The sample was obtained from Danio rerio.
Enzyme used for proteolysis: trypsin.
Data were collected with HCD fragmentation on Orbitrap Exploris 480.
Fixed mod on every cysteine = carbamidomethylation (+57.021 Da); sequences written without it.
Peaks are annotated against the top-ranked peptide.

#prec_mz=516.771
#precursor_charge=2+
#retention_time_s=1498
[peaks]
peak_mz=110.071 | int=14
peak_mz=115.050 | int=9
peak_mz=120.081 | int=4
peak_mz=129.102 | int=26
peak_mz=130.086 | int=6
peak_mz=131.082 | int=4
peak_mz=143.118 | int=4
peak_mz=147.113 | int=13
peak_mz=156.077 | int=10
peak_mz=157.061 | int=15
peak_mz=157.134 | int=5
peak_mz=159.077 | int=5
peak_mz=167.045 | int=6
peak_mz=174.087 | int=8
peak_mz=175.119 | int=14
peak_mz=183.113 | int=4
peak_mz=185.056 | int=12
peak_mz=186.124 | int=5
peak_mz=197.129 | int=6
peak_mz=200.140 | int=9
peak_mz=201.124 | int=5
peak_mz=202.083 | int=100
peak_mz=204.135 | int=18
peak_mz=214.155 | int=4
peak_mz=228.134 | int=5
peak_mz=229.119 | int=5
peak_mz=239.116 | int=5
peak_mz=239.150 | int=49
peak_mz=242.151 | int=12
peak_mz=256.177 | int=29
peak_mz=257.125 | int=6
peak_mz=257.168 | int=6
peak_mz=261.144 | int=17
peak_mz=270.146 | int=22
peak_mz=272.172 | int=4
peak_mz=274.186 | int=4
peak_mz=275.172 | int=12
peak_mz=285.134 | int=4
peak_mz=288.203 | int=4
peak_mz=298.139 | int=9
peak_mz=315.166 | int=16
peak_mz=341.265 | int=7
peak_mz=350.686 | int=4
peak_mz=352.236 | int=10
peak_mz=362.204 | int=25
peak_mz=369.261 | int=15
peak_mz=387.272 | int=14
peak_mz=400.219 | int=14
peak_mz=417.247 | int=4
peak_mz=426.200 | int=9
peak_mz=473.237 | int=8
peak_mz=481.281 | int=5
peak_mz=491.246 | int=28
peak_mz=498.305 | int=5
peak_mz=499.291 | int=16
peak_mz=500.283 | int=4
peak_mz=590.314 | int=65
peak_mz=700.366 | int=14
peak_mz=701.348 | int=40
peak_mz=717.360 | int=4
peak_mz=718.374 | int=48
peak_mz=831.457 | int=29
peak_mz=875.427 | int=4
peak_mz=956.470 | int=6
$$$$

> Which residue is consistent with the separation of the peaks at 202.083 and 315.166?
It works out to 113.083, which fits leucine or isoleucine (L/I) (residue mass 113.084).

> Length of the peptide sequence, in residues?
Residue count: 10.

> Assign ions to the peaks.
y1+ +K = 147.113; y2+ +G = 204.135; y3+ +A = 275.172; y4+ +S = 362.204; y5+ +E = 491.246; y6+ +V = 590.314; y7+ +Q = 718.374; y8+ +I = 831.457; b2+ +SN = 202.083; b3+ +I = 315.166; y1-H2O+ = 129.102; y1-NH3+ = 130.086; y2-H2O+ = 186.124; y5-H2O+ = 473.237; y7-H2O+ = 700.366; y7-NH3+ = 701.348; y7-H2O++ = 350.686; b2-NH3+ = 185.056; b3-NH3+ = 298.139; b4-NH3+ = 426.200; a2+ = 174.087; int. SA-CO = 131.082; int. SA = 159.077; int. NI-CO = 200.140; int. VE-CO = 201.124; int. IQ-CO = 214.155; int. NI = 228.134; int. VE = 229.119; int. IQ = 242.151

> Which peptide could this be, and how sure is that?
SNIQVESAGK
Match confidence: near certain
Not ruled out: none in contention

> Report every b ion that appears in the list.
b2 and b3.

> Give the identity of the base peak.
Peak m/z 202.083 -> b2+: the first 2 residues (SN), charge 1+.

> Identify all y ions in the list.
y1, y2, y3, y4, y5, y6, y7 and y8.

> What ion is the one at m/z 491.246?
That peak, m/z 491.246, is y5+: the last 5 residues (ESAGK), charge 1+.